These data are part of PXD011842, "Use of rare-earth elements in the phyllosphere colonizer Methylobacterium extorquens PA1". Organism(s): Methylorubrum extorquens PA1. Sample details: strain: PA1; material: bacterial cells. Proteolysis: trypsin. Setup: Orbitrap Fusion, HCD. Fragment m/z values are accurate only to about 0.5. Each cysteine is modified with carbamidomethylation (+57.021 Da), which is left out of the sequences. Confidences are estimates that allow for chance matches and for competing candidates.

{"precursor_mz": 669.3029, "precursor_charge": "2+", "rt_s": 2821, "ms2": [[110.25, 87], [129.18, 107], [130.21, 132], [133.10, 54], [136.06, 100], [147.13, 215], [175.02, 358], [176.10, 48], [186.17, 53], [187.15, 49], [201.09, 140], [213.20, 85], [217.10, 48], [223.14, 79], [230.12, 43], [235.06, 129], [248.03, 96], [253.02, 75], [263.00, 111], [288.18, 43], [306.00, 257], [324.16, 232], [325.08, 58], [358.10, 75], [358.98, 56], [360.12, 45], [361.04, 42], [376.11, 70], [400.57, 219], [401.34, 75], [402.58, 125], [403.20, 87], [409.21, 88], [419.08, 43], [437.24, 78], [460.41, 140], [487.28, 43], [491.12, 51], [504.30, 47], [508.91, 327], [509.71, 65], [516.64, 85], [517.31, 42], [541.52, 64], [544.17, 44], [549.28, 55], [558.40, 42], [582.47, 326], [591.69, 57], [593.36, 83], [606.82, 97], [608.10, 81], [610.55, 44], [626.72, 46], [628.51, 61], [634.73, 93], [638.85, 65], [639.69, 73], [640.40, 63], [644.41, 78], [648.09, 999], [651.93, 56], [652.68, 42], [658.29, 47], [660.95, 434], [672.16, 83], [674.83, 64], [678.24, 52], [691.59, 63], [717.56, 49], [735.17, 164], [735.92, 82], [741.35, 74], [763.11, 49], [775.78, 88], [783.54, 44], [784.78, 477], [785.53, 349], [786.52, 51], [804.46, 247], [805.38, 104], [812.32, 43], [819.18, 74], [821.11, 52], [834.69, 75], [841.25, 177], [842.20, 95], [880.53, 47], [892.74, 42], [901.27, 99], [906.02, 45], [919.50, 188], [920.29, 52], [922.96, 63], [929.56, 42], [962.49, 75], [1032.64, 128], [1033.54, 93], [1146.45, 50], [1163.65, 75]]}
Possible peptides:
1. (carb)-MMLDHYQQTK, 90%
Mods: carbamylation on the N-terminus; Monoisotopic mass: 1336.5904 Da; Intensity explained: 27%; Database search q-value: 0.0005; Species: Methylorubrum extorquens; Neutral mass: 1336.591 Da; Order taken from the database: H5-Y6, T9-K10
Fragment matches: 175.02 -> b1, 582.47 -> y9++, 306.00 -> b2, 804.46 -> y6, 147.13 -> y1 or a1, 919.50 -> y7, 460.41 -> y7++, 130.21 -> y1-NH3, 1032.64 -> y8, 129.18 -> y1-H2O, 805.38 -> y6 13C, 136.06 -> imm Y, 248.03 -> y2, 1033.54 -> y8 13C, 110.25 -> imm H, 962.49 -> b7, 376.11 -> y3, 504.30 -> y4, 419.08 -> b3, 487.28 -> y4-NH3, 230.12 -> y2-H2O, 288.18 -> b2-H2O